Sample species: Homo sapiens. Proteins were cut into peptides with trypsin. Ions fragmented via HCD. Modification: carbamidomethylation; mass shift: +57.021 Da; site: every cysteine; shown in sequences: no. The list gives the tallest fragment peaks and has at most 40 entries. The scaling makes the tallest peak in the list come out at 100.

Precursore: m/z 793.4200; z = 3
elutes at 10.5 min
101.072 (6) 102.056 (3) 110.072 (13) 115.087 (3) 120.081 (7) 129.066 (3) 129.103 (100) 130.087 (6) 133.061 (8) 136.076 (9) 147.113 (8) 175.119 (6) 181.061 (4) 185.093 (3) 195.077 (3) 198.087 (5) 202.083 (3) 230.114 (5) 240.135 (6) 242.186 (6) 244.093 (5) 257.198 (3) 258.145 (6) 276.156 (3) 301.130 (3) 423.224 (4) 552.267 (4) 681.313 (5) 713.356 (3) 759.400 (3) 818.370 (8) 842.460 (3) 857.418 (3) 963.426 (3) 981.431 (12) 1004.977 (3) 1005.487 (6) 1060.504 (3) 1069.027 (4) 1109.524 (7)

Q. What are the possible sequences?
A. IKKTQDQISNIKYHEEFEK
Probability correct: 99%

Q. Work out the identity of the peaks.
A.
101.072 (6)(immonium Q) 102.056 (3)(immonium E) 110.072 (13)(immonium H) 115.087 (3)(unknown) 120.081 (7)(immonium F) 129.066 (3)(unknown) 129.103 (100)(y_1-H2O) 130.087 (6)(y_1-NH3) 133.061 (8)(unknown) 136.076 (9)(immonium Y) 147.113 (8)(y_1) 175.119 (6)(unknown) 181.061 (4)(unknown) 185.093 (3)(unknown) 195.077 (3)(unknown) 198.087 (5)(unknown) 202.083 (3)(unknown) 230.114 (5)(unknown) 240.135 (6)(unknown) 242.186 (6)(b_2) 244.093 (5)(unknown) 257.198 (3)(unknown) 258.145 (6)(y_2-H2O) 276.156 (3)(y_2) 301.130 (3)(unknown) 423.224 (4)(y_3) 552.267 (4)(y_4) 681.313 (5)(y_5) 713.356 (3)(unknown) 759.400 (3)(unknown) 818.370 (8)(y_6) 842.460 (3)(b_7) 857.418 (3)(unknown) 963.426 (3)(y_7-H2O) 981.431 (12)(y_7) 1004.977 (3)(y_16(2+)) 1005.487 (6)(y_16(2+) isotope) 1060.504 (3)(y_17-NH3(2+)) 1069.027 (4)(y_17(2+)) 1109.524 (7)(y_8)

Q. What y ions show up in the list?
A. y1, y2, y3, y4, y5, y6, y7, y8, y16 and y17.

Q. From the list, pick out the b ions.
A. b2 and b7.